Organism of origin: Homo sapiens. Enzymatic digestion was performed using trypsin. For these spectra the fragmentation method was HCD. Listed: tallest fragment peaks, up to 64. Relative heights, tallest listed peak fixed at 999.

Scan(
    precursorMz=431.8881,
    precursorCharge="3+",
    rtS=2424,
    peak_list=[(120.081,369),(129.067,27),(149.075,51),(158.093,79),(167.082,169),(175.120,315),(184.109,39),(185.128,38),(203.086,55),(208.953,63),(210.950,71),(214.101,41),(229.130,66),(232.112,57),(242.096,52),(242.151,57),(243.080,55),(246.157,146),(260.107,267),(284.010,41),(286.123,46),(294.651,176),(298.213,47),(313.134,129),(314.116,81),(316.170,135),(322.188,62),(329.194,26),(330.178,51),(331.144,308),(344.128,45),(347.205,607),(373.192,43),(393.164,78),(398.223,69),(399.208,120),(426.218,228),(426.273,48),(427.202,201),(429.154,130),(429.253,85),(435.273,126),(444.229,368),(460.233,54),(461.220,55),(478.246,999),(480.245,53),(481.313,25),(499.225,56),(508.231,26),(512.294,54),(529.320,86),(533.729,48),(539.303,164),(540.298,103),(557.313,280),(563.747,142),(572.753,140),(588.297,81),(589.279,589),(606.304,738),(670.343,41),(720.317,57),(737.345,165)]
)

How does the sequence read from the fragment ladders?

Charge 3+ and m/z 431.8881 put the neutral mass of the precursor at 1292.642 Da.

y series from the C-terminal end, starting value H2O + H+ (19.018):
y1 175.120: +156.102 = R
y2 246.157: +71.037 = A
y3 347.205: +101.048 = T
y4 478.246: +131.041 = M
y5 606.304: +128.058 = Q
y6 737.345: +131.041 = M
From the last y ion to the intact peptide (MH+): 556.30 = residues not identified by this step

b ions read from the N-terminal end; the starting point is a proton (1.007):
b2 260.107: +259.100 = perhaps C(+57.02) + V, or M + Q (order unknown)
b3 331.144: +71.037 = A
b4 444.229: +113.085 = L/I
b5 557.313: +113.084 = L/I

The steps fix [gap 259.100]ALLMQMTAR, where a mass stands for residues that they leave open. L stands for leucine or isoleucine, which have the same mass.

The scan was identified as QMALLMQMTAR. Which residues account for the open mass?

QM accounts for the 259.100 gap (calc. 259.099).
Calculated mass 1292.640 Da; observed 1292.642 Da.

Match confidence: 0.99
Peak identities: 175.120 -> y1, 246.157 -> y2, 347.205 -> y3, 478.246 -> y4, 606.304 -> y5, 737.345 -> y6, 260.107 -> b2, 331.144 -> b3, 444.229 -> b4, 557.313 -> b5, 158.093 -> y1-NH3, 229.130 -> y2-NH3, 329.194 -> y3-H2O, 330.178 -> y3-NH3, 460.233 -> y4-H2O, 461.220 -> y4-NH3, 588.297 -> y5-H2O, 589.279 -> y5-NH3, 294.651 -> y5-H2O 2+, 720.317 -> y6-NH3, 242.096 -> b2-H2O, 243.080 -> b2-NH3, 313.134 -> b3-H2O, 314.116 -> b3-NH3, 427.202 -> b4-NH3, 539.303 -> b5-H2O, 670.343 -> b6-H2O, 232.112 -> a2, 529.320 -> a5, 426.218 -> precursor-NH3 3+, 185.128 -> int AL, 203.086 -> int MA, 298.213 -> int ALL, 316.170 -> int MAL, 373.192 -> int LMQ, 429.253 -> int MALL